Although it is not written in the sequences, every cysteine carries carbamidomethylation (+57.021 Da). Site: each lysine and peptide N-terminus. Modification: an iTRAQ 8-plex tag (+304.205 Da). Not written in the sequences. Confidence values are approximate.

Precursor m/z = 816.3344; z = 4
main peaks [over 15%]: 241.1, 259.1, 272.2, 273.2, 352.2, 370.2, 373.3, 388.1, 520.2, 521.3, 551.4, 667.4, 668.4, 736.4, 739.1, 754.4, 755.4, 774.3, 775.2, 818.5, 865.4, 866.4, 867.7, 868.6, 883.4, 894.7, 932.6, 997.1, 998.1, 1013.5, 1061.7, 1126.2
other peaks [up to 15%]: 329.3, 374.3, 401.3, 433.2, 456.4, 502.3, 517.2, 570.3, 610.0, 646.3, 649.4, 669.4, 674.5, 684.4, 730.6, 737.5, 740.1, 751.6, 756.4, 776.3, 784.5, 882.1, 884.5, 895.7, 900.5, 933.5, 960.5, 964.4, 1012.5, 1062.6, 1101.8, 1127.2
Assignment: QHCTEEEEEEEEEEEEESFM(+15.99)TPR (confidence 0.99)
Molecular formula: C124[13C]7H196N33[15N]O59S2; Error: +1.7 ppm; Share of listed intensity explained: 55%; Backbone bonds with an ion: 15 of 22; From protein: Protein phosphatase 4, regulatory subunit 2 (Ppp4r2, D4A8H5); Residues: 293-315; Observed mass: 3261.308 Da; Order taken from the database: H2-E5, P22-R23
Fragment annotation: 272.2 y(2); 373.3 y(3); 374.3 y(3) 13C; 433.2 b(1); 502.3 y(4)-H2O; 520.2 y(4); 521.3 y(4) 13C; 610.0 b(7)^2; 649.4 y(5)-H2O; 667.4 y(5); 668.4 y(5) 13C; 674.5 b(8)^2; 736.4 y(6)-H2O; 737.5 y(6)-H2O 13C; 739.1 b(9)^2; 754.4 y(6); 755.4 y(6) 13C; 865.4 y(7)-H2O; 883.4 y(7); 884.5 y(7) 13C; 932.6 b(12)^2; 960.5 b(5); 997.1 b(13)^2; 1012.5 y(8); 1061.7 b(14)^2; 1126.2 b(15)^2

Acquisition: Sample species: Rattus rattus. Sample details: material: INS-1E insulinoma cells; strain: INS-1E. Cleaved with trypsin. Acquired on LTQ Orbitrap Velos with CID. Fragments were measured at unit resolution, so match them within 0.5 m/z.